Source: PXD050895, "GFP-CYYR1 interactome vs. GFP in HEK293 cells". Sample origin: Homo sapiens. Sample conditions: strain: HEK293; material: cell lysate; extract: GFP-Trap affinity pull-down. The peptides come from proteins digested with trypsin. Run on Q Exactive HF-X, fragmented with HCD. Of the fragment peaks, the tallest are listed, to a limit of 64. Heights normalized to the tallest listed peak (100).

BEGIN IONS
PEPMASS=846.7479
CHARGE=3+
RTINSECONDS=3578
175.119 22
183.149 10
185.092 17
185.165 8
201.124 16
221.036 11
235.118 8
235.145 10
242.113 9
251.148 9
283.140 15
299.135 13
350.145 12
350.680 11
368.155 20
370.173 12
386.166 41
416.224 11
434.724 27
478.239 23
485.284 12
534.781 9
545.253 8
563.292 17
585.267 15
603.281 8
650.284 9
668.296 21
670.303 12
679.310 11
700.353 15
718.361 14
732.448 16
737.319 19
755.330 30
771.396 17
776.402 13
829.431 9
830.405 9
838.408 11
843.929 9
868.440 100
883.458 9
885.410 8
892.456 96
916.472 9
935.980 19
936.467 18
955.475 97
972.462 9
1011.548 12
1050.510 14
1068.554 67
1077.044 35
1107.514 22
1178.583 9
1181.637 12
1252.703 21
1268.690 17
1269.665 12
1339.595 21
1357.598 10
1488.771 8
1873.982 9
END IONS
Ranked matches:
1. SPGGSPGQSPPTGYSILSPAHFSGPR | high
Modified residues: none; Formula: C112H168N32O36; Calculated mass: 2537.2299 Da; Precursor error: -3.2 ppm; Intensity explained: 73%; Bond coverage: 18 of 25; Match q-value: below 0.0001; Protein: Headcase protein homolog (HECA, Q9UBI9); Protein's organism: Homo sapiens
Explained peaks:
y1	175.119
b2	185.092
internal SI	201.124
b3	242.113
internal PGQ	283.140
b4	299.135
y6++	350.680
b5-H2O	368.155
internal SPGQ	370.173
b5	386.166
y4	416.224
y8++	434.724
y9++	478.239
y10++	534.781
y5	563.292
internal PPTGYS	603.281
b8-H2O	650.284
b8	668.296
y6	700.353
b9-H2O	737.319
b9	755.330
y7	771.396
y16++	843.929
y8	868.440
y17-H2O++	883.458
y17++	892.456
y18++	935.980
y9	955.475
y10	1068.554
y21++	1077.044
b13	1107.514
y11	1181.637
b15-H2O	1339.595
b15	1357.598
y14	1488.771